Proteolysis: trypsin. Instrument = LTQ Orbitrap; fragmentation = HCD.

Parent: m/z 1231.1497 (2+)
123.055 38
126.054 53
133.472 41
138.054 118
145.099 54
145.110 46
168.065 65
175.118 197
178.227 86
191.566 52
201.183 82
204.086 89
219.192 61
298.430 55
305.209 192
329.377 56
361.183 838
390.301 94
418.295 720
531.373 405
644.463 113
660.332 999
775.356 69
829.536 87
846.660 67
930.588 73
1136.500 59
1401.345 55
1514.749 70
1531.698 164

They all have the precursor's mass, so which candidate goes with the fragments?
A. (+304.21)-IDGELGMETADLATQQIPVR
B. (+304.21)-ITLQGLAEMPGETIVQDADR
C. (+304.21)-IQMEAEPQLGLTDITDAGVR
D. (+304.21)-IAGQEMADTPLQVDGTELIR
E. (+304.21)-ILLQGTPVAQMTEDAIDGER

Option E. Compare the matched b and y ions: 2 for A, 5 for B, 2 for C, 2 for D and 10 for E.

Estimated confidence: 0.99
Assignments: y1 175.118; tag ion 305.209; y3 361.183; a1 390.301; b1 418.295; b2 531.373; b3 644.463; y6 660.332; y7 775.356; b5 829.536; b6 930.588; y14 1531.698